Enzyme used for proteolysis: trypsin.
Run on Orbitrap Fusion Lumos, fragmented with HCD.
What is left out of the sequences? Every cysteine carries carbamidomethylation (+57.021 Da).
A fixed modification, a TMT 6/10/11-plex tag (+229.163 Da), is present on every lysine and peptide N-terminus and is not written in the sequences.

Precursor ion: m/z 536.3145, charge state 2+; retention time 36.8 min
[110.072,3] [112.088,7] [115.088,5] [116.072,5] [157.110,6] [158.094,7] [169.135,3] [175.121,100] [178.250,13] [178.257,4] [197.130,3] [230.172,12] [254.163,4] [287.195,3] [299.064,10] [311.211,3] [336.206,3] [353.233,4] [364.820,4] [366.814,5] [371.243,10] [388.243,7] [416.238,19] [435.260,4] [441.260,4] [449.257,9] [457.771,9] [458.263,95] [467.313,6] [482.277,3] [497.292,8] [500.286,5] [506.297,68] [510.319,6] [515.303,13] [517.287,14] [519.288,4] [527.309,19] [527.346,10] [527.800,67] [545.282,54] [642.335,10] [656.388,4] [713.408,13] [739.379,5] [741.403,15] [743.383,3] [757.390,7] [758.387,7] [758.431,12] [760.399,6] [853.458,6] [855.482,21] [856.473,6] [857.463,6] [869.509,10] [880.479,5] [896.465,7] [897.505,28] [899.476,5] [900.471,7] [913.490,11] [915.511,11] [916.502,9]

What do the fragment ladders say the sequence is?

A neutral mass of 1070.614 Da follows from the precursor at m/z 536.3145 with charge 2+.

From the C-terminus, the y series, with water plus one proton (19.018) as its origin:
y1 175.121: +156.103 = R
y 527.346: +352.225 = a stretch that the mass alone does not identify
y 656.388: +129.042 = E
From the final y ion to the whole peptide (MH+): 415.23 = a gap that may be W, or A + D, or E + G, after taking off the terminal +229.16 (this step gives no order)

b series, read from the N-terminus, beginning at a proton (1.007):
b1 287.195: +286.188 = G with the terminal +229.16
b2 416.238: +129.043 = E
b3 545.282: +129.044 = E
b4 642.335: +97.053 = P
b5 741.403: +99.068 = V
b6 897.505: +156.102 = R
Step from the final b ion to the whole peptide (MH+ - H2O): 156.11 = R

For the matched peptide, GEEPVRR, the calculated mass is 1070.604 Da.

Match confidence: 0.99
Peaks accounted for: {"imm(R-NH3)": 112.088, "y1-H2O": 157.110, "y1-NH3": 158.094, "internal PV-CO": 169.135, "y1": 175.121, "internal PV": 197.130, "tag ion": 230.172, "b1": 287.195, "internal PVR": 353.233, "a2": 388.243, "b2": 416.238, "b6²⁺": 449.257, "internal EPVR": 482.277, "y4-NH3": 510.319, "a3": 517.287, "parent-H2O²⁺": 527.309, "y4": 527.346, "parent-NH3²⁺": 527.800, "b3": 545.282, "b4": 642.335, "y5": 656.388, "a5": 713.408, "b5": 741.403, "a6": 869.509, "b6-NH3": 880.479, "b6": 897.505}